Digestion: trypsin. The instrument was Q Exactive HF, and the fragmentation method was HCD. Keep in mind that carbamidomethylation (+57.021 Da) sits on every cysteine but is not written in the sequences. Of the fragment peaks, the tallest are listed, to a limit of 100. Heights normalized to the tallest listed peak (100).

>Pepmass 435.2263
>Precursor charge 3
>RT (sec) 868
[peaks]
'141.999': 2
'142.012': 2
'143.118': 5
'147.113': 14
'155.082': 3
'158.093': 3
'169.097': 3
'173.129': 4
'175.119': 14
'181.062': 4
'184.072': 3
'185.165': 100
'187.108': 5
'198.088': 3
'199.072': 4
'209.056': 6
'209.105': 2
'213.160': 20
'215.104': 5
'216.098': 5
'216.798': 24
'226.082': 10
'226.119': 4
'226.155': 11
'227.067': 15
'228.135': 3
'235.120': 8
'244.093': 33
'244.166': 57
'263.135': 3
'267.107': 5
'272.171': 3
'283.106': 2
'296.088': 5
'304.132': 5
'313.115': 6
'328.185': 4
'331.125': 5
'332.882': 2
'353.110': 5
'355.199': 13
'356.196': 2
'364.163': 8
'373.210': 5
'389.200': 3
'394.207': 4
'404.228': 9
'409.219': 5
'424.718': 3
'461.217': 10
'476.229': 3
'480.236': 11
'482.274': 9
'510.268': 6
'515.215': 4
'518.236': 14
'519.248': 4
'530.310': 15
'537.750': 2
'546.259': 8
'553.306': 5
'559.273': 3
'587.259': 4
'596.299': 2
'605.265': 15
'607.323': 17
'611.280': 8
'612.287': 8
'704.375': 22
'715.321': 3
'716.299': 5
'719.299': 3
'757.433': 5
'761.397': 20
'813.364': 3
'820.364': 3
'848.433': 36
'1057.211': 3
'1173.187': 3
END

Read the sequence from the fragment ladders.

The precursor, m/z 435.2263 with charge state 3+, has neutral mass 1302.657 Da.

y series (read from the C-terminus; start 19.018, water plus a proton):
y1 147.113: +128.095 = K
y2 244.166: +97.053 = P
y3 373.210: +129.044 = E
y4 510.268: +137.058 = H
y5 607.323: +97.055 = P
y6 704.375: +97.052 = P
y7 761.397: +57.022 = G
y8 848.433: +87.036 = S
Remainder from the last y ion to MH+: 455.23 = an open gap

b ladder (N-terminus first), start = proton (1.007):
b2 213.160: +212.153 = a gap that may be L/I + V (this step gives no order)
b3 328.185: +115.025 = D

Given the precursor mass, the b ion at 328.185 and the y ion at 848.433 break bonds that are 128.05 apart: Q

Putting the steps together: (212.153 Da)DQSGPPHEPK. This is not a full sequence.

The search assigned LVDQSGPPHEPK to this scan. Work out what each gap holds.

212.153 = LV (calculated 212.152)
Its calculated mass is 1302.657 Da, and the precursor gives 1302.657.

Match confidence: very strong, 99%
Peak assignments:
y1: 147.113
y2: 244.166
y3: 373.210
y3^2: 187.108
y4: 510.268
y5: 607.323
y6: 704.375
y7: 761.397
y8: 848.433
y8^2: 424.718
y10^2: 546.259
b2: 213.160
b3: 328.185
y2-H2O: 226.155
y3-H2O: 355.199
y9-NH3^2: 480.236
y10-NH3^2: 537.750
a2: 185.165
internal GP: 155.082
internal QS-H2O: 198.088
internal VD: 215.104
internal QS: 216.098
internal PH: 235.120
internal DQ: 244.093
internal HE: 267.107
internal DQS-H2O: 313.115
internal DQS: 331.125
internal PHE: 364.163
internal PPHE: 461.217